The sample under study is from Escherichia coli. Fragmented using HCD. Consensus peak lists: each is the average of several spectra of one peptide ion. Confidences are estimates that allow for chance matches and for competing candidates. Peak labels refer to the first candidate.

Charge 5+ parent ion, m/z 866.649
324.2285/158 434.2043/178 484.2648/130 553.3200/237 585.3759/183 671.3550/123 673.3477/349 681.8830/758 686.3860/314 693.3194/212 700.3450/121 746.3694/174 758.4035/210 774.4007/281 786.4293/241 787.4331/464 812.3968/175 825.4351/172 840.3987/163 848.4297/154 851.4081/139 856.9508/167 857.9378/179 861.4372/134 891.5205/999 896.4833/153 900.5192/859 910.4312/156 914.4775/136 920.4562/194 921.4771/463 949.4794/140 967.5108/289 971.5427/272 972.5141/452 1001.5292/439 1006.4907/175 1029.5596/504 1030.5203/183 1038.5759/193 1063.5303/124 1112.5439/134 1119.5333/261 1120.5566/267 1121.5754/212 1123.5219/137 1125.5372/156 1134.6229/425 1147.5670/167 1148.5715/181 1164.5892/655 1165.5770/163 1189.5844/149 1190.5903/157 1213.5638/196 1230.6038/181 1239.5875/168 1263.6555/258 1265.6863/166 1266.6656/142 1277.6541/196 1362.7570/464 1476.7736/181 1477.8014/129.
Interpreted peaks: 324.2285 (PII internal), 671.3550 (b6), 673.3477 (y13-NH3^2+), 681.8830 (y13^2+), 786.4293 (y15-H2O^2+), 891.5205 (y17-H2O^2+), 900.5192 (y17^2+), 1147.5670 (b11), 1148.5715 (y33^3+), 1230.6038 (b12-H2O), 1265.6863 (y12), 1362.7570 (y13), 1476.7736 (y14), 1477.8014 (y14 iso1)
Potential peptides:
1) LTVEDLTGGNFTITN[Deamidated]GGVFGSLM[Oxidation]STPIINPPQSAILGMHAIK (0.60)